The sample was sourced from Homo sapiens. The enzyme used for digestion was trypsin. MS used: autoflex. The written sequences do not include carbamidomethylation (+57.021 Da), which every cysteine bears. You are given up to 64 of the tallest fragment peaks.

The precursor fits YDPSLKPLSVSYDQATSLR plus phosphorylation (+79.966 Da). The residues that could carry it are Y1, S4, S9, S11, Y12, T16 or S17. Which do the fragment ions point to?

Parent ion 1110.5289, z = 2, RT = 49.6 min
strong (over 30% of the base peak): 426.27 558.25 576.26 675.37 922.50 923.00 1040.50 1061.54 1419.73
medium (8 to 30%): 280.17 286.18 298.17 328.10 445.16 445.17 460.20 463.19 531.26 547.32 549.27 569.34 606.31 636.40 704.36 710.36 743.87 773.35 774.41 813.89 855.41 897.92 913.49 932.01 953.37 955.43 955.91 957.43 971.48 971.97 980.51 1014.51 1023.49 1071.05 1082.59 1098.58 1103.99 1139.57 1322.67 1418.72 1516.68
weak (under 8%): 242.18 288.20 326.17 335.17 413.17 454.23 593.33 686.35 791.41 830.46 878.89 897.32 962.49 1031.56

The ion evidence from y9 at 1040.50 and y10 at 1139.57 matches a modified S9 and not a modification on S11. Fits S9, not Y12: y9 at 1040.50 and y10 at 1139.57. Supporting ion data: b4 at 463.19, b5 at 576.26 and b6 at 704.36. Fit: S9, not S4. With the modification at S9, the peptide reads YDPSLKPLS(+79.97)VSYDQATSLR.

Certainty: 99%
What each peak is:
242.18 internal-LK
288.20 y2
426.27 internal-PSLK
445.17 b4-H2O
463.19 b4
547.32 y5
558.25 b5-H2O
576.26 b5
675.37 y6
686.35 b6-H2O
704.36 b6
773.35 b13++
813.89 y14-H2O++
830.46 y15-H3PO4++
922.50 y17-H3PO4++
923.00 y17-H3PO4++ isotope
962.49 y17-H2O++
971.48 y17++
1023.49 b18++
1040.50 y9
1061.54 p-H3PO4++
1082.59 b10-H3PO4
1139.57 y10
1418.72 y13-H3PO4
1419.73 y13-H3PO4 isotope
1516.68 y13